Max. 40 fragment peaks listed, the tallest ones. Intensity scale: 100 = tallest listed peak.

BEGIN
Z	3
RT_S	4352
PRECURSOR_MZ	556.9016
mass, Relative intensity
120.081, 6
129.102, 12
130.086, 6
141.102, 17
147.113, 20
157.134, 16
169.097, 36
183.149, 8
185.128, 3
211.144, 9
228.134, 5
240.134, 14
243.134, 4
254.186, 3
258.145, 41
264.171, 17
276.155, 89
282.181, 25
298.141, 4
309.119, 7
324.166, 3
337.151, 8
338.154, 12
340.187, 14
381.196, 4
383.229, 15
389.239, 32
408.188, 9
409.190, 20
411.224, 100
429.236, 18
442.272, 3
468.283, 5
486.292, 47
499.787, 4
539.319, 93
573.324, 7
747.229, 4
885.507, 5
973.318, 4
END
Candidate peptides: {"AISVHSTPEGC(mmts)SSAC(mmts)K": "very likely"}
Molecular formula: C65H109N19O24S4 | Cleavages seen: 4 of 15 | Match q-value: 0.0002 | Source protein: Insulin-like growth factor 2 mRNA-binding protein 1 (IGF2BP1, Q9NZI8) | Precursor neutral mass: 1667.683 Da
Labelled peaks: [(147.113, "y1"), (747.229, "y7"), (973.318, "y9"), (185.128, "b2"), (129.102, "y1-H2O"), (130.086, "y1-NH3"), (157.134, "a2")]

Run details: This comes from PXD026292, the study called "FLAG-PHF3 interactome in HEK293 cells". Organism: Homo sapiens. The sample: strain: HEK293T; material: cells (anti-FLAG immunoprecipitate); time: 48 h after transfection. Proteolytic enzyme: trypsin. Spectra were acquired by HCD fragmentation; the instrument was Q Exactive.